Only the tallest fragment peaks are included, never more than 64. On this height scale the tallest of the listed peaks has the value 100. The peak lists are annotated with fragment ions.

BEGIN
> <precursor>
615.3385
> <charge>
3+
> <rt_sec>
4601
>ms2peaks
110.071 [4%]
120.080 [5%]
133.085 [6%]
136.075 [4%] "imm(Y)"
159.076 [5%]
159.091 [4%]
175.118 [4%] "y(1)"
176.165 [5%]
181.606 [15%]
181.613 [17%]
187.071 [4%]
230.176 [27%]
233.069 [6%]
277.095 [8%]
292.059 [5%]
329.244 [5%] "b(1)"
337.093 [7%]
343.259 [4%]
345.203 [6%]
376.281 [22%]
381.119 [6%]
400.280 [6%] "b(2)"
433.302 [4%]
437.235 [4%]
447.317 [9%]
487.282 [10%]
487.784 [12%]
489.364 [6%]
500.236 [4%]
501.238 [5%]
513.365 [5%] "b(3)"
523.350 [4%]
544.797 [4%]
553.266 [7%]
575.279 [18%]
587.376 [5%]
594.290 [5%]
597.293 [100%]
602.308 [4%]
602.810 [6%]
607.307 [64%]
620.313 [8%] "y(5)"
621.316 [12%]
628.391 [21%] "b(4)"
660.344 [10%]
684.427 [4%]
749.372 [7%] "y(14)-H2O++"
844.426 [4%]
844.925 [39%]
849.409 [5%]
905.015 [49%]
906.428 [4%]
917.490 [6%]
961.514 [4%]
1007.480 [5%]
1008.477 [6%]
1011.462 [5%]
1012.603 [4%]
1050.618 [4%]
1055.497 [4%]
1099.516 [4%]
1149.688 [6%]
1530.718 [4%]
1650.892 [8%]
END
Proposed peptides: {"[+229.1629]-VALDPLTGPMPYQGR": "strong"}
Chemical formula: C80[13C]4H135N20[15N]O23S; Cleavages seen: 6 of 14; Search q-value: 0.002; Protein: Succinate--CoA ligase [ADP-forming] subunit beta (sucC, P0A838); Residues: 147-161; Protein's organism: Escherichia coli; Residues the ladder does not order: P5-M10, P11-G14

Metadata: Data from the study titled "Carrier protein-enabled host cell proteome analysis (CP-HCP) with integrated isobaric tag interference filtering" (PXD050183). Taxon: Escherichia coli. Recorded for this sample: strain: DH5-alpha; material: cell lysate digest; medium: LB broth. Proteolytic enzyme: trypsin. Spectra were recorded on Orbitrap Fusion using HCD fragmentation.